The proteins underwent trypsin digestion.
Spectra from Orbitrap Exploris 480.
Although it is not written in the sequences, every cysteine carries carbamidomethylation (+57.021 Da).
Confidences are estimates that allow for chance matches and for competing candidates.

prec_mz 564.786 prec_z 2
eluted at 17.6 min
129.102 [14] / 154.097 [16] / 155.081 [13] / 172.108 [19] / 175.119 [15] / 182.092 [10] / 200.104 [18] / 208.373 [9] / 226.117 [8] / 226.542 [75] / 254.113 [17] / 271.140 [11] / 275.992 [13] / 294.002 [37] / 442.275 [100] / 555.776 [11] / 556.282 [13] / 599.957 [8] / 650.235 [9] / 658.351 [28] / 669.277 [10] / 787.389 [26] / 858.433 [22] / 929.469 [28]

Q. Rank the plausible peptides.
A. QAAAETDPAVR
P(correct): 0.99

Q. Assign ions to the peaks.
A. [(172.108, "a2"), (175.119, "y1"), (182.092, "b2-H2O"), (200.104, "b2"), (254.113, "b3-NH3"), (271.140, "b3"), (442.275, "y4"), (555.776, "prec-H2O^2+"), (556.282, "prec-H2O^2+ isotope"), (658.351, "y6"), (669.277, "b7-H2O"), (787.389, "y7"), (858.433, "y8"), (929.469, "y9")]

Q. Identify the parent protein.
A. ABC transporter substrate-binding protein (CBS1_09695, A0ABX5QTY2), residues 552 to 562.